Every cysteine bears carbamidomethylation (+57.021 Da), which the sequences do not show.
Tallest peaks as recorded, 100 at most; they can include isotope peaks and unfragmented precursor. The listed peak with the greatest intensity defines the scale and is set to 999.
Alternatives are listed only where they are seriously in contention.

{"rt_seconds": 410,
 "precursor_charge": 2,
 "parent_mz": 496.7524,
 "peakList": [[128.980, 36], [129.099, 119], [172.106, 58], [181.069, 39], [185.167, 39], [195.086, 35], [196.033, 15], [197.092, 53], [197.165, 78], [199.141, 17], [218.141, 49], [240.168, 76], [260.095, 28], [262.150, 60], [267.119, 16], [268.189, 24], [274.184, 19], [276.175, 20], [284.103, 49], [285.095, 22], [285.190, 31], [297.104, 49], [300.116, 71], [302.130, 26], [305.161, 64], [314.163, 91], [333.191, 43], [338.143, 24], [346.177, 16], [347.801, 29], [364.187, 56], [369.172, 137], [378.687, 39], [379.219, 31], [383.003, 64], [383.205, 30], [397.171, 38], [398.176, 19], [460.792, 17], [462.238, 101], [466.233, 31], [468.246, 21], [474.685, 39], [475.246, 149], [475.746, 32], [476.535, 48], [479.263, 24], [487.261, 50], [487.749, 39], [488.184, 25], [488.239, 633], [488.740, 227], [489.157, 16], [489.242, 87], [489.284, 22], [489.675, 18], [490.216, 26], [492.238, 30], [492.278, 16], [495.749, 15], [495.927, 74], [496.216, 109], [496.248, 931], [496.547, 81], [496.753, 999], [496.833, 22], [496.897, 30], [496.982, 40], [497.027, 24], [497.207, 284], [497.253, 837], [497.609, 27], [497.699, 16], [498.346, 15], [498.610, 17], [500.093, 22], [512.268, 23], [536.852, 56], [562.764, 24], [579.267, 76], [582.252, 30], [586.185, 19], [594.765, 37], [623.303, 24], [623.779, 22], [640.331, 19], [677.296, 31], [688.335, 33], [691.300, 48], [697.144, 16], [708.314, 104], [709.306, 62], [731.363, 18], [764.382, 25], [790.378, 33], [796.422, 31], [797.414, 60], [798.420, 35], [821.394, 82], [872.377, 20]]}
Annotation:
* 262.150 = y2
* 492.238 = y4
* 579.267 = y5
* 708.314 = y6
* 821.394 = y7
* 285.190 = b2
* 487.749 = p-H2O²⁺
* 488.239 = p-NH3²⁺
* 496.753 = p²⁺
* 488.740 = p-NH3²⁺ isotope
* 489.242 = p-NH3²⁺ 2nd isotope
Shortlist:
  K(carb)LESTESR (confidence 0.30)
  (carb)-KLESTESR (confidence 0.25)
  something else (confidence 0.45)
Positional isomers that this scan does not fully resolve.

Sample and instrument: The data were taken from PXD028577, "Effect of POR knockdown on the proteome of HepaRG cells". The specimen is from Homo sapiens. Experimental condition: strain: HepaRG; material: differentiated HepaRG cells. Peptides were produced with trypsin as the protease. Mass spectrometer used: 6550 iFunnel Q-TOF LC/MS.